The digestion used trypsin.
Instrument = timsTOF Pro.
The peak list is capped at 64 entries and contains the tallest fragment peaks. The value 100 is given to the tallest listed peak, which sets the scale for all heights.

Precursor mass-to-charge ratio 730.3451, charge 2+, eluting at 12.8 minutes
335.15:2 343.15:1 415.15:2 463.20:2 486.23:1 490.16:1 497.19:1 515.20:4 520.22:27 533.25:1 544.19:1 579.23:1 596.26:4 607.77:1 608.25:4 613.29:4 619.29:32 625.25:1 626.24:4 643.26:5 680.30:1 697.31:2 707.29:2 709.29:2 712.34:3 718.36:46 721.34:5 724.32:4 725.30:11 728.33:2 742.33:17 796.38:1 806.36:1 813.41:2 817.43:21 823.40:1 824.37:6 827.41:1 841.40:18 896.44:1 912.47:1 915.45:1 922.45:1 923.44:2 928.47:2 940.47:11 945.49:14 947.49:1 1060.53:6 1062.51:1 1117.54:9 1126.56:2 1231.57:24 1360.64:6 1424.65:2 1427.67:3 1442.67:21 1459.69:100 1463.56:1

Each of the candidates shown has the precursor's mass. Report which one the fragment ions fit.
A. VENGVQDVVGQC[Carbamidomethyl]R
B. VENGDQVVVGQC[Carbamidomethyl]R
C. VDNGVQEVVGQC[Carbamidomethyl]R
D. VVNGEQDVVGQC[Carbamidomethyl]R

B, peptide VENGDQVVVGQC[Carbamidomethyl]R. Matched b and y ions by option: 13 for A, 15 for B, 10 for C and 9 for D.

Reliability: 0.99
Ion assignments: 1459.69: parent; 718.36: y6; 619.29: y5; 520.22: y4; 1231.57: y11; 817.43: y7; 841.40: b8; 742.33: b7; 945.49: y8; 940.47: b9; 725.30: b7-NH3; 1117.54: y10; 824.37: b8-NH3; 643.26: b6; 721.34: parent-H2O++; 724.32: b7-H2O; 626.24: b6-NH3; 515.20: b5; 463.20: y3; 415.15: int(NGDQ); 928.47: y8-NH3; 335.15: y2; 923.44: b9-NH3; 625.25: b6-H2O; 343.15: b3; 912.47: a9; 823.40: b8-H2O; 607.77: y11-NH3++; 497.19: b5-H2O; 922.45: b9-H2O